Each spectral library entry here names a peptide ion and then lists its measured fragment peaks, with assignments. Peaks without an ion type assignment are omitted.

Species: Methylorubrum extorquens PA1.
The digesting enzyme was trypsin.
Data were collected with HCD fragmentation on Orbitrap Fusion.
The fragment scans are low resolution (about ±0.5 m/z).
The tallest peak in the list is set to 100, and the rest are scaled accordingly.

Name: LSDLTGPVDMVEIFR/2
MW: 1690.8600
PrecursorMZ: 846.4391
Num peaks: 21
175.2 18 y1
201.1 12 b2
298.1 32 b3-H2O
316.1 56 b3
322.3 14 y2
401.2 16 a4
417.3 9 y3-H2O
530.4 10 b5
564.3 14 y4
565.2 7 y4 iso1
632.4 10 y11^2+
663.4 22 y5
765.6 6 b8-H2O
794.5 16 y6
909.6 26 y7
1008.6 10 y8
1105.6 57 y9
1162.7 100 y10
1163.7 36 y10 iso1
1263.7 27 y11
1264.6 15 y11 iso1
Certainty: near certain, 99%